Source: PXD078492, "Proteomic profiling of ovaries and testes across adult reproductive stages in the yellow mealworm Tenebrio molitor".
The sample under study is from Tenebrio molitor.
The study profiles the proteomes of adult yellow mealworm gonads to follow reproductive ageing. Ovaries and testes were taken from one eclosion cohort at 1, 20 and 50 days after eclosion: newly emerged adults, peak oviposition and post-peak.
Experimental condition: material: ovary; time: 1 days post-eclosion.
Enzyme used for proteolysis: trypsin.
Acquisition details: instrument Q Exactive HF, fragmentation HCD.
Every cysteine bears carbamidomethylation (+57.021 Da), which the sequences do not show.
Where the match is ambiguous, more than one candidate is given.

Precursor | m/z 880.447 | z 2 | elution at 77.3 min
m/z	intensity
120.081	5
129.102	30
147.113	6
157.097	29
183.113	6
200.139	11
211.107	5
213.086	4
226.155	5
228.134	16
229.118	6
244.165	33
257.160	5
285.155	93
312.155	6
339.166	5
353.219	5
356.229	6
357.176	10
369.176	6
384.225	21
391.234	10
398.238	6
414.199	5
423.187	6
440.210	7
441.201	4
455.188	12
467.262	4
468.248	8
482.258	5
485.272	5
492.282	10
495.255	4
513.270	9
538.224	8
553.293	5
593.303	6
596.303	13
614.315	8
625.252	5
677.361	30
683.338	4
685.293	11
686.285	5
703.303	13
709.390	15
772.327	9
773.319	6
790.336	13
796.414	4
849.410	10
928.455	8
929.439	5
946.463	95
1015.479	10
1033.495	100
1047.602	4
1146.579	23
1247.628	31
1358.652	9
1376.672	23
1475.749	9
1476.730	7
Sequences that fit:
* GVQVETISPGDGQTFPK (99%)
Mods: none; Chemical formula: C77H122N20O27; Theoretical neutral mass: 1758.8788 Da; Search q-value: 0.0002; From protein: peptidylprolyl isomerase (GEV33_013567, A0A8J6H6X2); Protein positions: 2-18; Neutral mass: 1758.879 Da
Peak annotations: 1033.495 is y(10), 946.463 is y(9), 285.155 is b(3), 244.165 is y(2), 1247.628 is y(12), 677.361 is y(6), 129.102 is a(2), 157.097 is b(2), 1146.579 is y(11), 1376.672 is y(13), 384.225 is b(4), 228.134 is int VQ, 709.390 is b(7)-H2O, 596.303 is b(6)-H2O, 455.188 is int PGDGQ, 200.139 is int VQ-CO, 1015.479 is y(10)-H2O, 357.176 is int QVE, 391.234 is y(3), 492.282 is y(4), 849.410 is y(8), 513.270 is b(5), 1358.652 is y(13)-H2O, 1475.749 is y(14), 614.315 is b(6), 928.455 is y(9)-H2O, 147.113 is y(1), 229.118 is int VE, 356.229 is a(4), 226.155 is y(2)-H2O, 257.160 is a(3), 485.272 is a(5), 211.107 is int VE-H2O, 339.166 is int QVE-H2O, 120.081 is immonium F, 929.439 is y(9)-NH3, 796.414 is b(8)-H2O, 495.255 is b(5)-H2O